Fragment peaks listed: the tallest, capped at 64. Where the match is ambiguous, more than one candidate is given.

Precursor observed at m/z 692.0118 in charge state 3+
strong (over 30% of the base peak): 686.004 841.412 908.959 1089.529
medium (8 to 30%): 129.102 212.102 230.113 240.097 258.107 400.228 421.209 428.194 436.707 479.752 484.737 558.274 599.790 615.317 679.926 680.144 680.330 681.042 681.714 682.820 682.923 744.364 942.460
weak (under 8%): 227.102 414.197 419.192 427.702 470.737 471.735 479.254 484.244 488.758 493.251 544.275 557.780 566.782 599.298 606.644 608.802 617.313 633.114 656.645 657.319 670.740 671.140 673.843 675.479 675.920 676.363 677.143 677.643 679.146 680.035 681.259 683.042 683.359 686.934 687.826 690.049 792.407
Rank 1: QEPHRHSIFTPETNPRAG
How sure: 0.90
Other possibilities: n/a
Mods: none
Molecular formula: C89H136N30O28
Theoretical neutral mass: 2073.0140 Da
Precursor mass error: -0.2 ppm
Explained intensity: 63%
Cleavages seen: 8 of 17
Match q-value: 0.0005
Measured neutral mass: 2073.014 Da
Peak identities: 841.412 (y8) | 908.959 (y16²⁺) | 1089.529 (y10) | 686.004 (precursor-H2O³⁺) | 421.209 (y8²⁺) | 942.460 (y9) | 615.317 (y6) | 428.194 (b7-NH3²⁺) | 230.113 (a2) | 436.707 (b7²⁺) | 240.097 (b2-H2O) | 258.107 (b2) | 558.274 (b9-NH3²⁺) | 484.737 (b8-NH3²⁺) | 212.102 (int. NP) | 400.228 (y4) | 744.364 (y7) | 484.244 (b8-H2O²⁺) | 566.782 (b9²⁺) | 608.802 (b10-NH3²⁺) | 471.735 (y9²⁺) | 493.251 (b8²⁺) | 227.102 (int. EP) | 617.313 (b10²⁺) | 557.780 (b9-H2O²⁺) | 427.702 (b7-H2O²⁺) | 657.319 (b11-NH3²⁺)

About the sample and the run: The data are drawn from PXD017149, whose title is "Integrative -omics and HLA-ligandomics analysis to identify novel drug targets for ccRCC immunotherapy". Derived from Homo sapiens. Sample details: material: tumor tissue; clinical group: clear cell renal cell carcinoma; extract: HLA class II peptides (Tü39 and L243 immunoprecipitation). The peptides were measured without protease digestion. Peptides were fragmented with HCD and the spectra were recorded on LTQ Orbitrap.